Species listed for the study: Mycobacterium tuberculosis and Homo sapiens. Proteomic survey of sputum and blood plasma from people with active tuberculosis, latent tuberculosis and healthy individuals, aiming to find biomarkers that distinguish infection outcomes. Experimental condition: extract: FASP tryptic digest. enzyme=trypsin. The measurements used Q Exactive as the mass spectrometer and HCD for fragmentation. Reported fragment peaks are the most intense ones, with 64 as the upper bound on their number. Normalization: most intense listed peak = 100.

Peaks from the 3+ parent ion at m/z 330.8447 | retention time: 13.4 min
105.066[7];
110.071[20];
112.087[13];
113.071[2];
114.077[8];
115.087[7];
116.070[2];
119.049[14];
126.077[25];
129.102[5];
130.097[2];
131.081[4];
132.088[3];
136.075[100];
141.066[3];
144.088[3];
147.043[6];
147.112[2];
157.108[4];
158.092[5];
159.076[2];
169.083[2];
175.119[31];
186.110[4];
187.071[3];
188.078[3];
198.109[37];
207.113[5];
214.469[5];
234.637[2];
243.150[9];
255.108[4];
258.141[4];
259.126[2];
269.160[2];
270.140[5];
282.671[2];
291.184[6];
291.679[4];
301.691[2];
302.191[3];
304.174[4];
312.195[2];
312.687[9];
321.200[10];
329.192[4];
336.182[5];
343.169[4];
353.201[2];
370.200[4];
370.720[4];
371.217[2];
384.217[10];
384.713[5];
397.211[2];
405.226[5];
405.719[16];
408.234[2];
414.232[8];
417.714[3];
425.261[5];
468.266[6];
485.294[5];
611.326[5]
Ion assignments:
  175.119 y1
  485.294 y4
  243.150 y4^2+
  321.200 y5^2+
  214.469 y5^3+
  414.232 y7^2+
  157.108 y1-H2O
  158.092 y1-NH3
  371.217 y3-NH3
  186.110 y3-NH3^2+
  468.266 y4-NH3
  234.637 y4-NH3^2+
  312.687 y5-NH3^2+
  370.200 y6-NH3^2+
  405.226 y7-H2O^2+
  405.719 y7-NH3^2+
  207.113 a2
  159.076 AD-CO internal
  187.071 AD internal
  343.169 ADR internal
  112.087 immonium R-NH3
  136.075 immonium Y
Ranking:
  YADRPGRR (95%)
Elemental formula: C41H67N17O12; Precursor error: -3.3 ppm; Protein match: Eosinophil cationic protein (RNASE3, P12724); Peptide ends: one end was not made by the enzyme